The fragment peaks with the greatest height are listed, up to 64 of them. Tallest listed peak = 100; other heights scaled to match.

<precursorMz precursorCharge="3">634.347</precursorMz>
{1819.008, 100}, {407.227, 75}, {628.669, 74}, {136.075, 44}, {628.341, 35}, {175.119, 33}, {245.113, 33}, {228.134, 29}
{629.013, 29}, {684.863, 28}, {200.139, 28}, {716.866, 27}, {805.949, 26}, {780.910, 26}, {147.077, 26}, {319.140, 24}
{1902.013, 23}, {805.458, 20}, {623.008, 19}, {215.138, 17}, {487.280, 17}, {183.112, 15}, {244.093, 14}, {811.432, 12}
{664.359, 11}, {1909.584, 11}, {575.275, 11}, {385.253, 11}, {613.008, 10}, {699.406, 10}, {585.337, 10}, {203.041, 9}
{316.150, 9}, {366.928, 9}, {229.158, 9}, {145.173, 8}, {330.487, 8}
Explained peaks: 175.119 = y1+ +R, 487.280 = y8++, 716.866 = y13++, 780.910 = y14++ +K, 228.134 = b2+ +QV, 684.863 = y13-CH4SO++, 200.139 = a2+, 628.341 = p-H2O+++, 628.669 = p-NH3+++, 244.093 = int(EGG)
Proposed peptide: QVIKSEGGEM[+15.9949]RVVLSPR, probability 90%
Mods: oxidation on M10
Intensity explained: 35%
Cleavages seen: 5 of 16
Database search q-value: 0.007
Measured neutral mass: 1900.019 Da
Order not shown by the fragments: Q1-V2, S5-E9, M10-P16

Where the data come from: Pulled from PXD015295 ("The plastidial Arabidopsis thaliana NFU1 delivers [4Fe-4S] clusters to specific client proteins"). Sample source (organism): Arabidopsis thaliana. Conditions of this sample: material: seedlings; time: 14 days; extract: anti-GFP co-immunoprecipitate. The protein sample was treated with trypsin for digestion. The peptides were measured on Q Exactive. Note that fragments of known charge are reported as if singly charged.